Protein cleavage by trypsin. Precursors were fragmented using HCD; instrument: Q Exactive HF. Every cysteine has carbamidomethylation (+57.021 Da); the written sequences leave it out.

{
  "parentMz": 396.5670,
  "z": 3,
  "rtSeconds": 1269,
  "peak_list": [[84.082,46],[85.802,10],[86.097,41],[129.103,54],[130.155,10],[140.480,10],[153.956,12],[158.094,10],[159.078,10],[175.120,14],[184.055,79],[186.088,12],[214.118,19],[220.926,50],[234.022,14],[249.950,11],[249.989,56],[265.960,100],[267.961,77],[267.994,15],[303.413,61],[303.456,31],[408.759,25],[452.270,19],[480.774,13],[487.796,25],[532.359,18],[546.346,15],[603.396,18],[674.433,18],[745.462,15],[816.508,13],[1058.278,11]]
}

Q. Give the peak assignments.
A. y4 at 532.359, y5 +A at 603.396, y6 +A at 674.433, y7 +A at 745.462, y8 +A at 816.508, y8^2 at 408.759, y9^2 +S at 452.270, y10^2 +A at 487.796, b2 +VN at 214.118, y1-18 at 129.103, imm K-17 at 84.082

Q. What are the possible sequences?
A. VNASAAAATKRK - confident

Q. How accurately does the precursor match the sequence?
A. That is an error of +0.8 ppm, since the calculated m/z is 396.5667.